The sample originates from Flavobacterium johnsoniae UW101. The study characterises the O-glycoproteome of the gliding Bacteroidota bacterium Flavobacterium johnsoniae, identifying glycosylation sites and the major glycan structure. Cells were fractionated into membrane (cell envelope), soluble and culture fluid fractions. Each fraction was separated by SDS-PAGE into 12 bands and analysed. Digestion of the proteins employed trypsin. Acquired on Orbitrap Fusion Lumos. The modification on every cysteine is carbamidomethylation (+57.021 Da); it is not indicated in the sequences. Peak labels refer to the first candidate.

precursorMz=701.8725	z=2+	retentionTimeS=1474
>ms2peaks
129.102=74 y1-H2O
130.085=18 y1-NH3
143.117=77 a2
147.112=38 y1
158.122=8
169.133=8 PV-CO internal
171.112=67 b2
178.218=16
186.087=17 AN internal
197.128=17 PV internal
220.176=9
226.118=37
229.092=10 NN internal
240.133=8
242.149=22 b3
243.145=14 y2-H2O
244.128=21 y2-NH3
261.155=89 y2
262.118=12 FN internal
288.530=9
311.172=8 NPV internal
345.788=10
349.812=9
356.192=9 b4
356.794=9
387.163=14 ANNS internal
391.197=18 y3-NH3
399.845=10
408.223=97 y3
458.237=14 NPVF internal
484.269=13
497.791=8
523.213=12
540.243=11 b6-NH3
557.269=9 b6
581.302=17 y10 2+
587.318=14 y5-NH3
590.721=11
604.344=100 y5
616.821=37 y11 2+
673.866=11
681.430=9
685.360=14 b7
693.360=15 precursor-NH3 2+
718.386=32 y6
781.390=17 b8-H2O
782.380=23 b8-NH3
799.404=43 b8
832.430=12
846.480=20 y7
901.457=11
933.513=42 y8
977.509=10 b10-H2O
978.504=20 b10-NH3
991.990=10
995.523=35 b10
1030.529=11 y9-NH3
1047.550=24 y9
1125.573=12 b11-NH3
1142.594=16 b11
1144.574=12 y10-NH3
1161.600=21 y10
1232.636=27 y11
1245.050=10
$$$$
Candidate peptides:
  GLANNSKNPVFNK | 99%
Elemental formula: C61H99N19O19 | Precursor error: -4.3 ppm | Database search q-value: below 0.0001 | Source protein: Multifunctional fusion protein (secDF, A5FHP4) | Position in protein: 100-112 | Taxon: Flavobacterium johnsoniae | Observed mass: 1401.730 Da | Residues whose order the peaks leave open: G1-L2, P9-V10